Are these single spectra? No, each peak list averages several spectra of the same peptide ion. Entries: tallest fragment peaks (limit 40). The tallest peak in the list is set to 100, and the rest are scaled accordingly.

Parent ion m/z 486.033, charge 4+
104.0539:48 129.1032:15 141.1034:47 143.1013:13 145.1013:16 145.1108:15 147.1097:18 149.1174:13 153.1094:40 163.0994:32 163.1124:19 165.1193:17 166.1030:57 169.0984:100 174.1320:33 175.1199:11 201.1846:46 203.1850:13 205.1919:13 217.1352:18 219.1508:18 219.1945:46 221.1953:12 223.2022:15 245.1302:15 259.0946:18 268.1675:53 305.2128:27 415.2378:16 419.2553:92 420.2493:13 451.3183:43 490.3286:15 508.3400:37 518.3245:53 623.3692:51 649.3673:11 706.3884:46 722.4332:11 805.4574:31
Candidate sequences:
1) [iTRAQ8plex]-NVMGVPAVFVN[Deamidated]GK[iTRAQ8plex], 0.99
Modified residues: an iTRAQ 8-plex tag on the N-terminus, deamidation on N11 and an iTRAQ 8-plex tag on K13 | Chemical formula: C74[13C]14H145N21[15N]2O23S | Intensity explained: 44% | Backbone bonds with an ion: 9 of 12 | Residues whose order the peaks leave open: P6-F9
Interpreted peaks: 104.0539 immonium M | 268.1675 int VPA | 305.2128 intact tag | 415.2378 int PAVF | 419.2553 b1 | 451.3183 y1 | 490.3286 a2 | 508.3400 y2 | 518.3245 b2 | 623.3692 y3 | 649.3673 b3 | 706.3884 b4 | 722.4332 y4 | 805.4574 b5

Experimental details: Biological source: Escherichia coli. Fragmentation by HCD.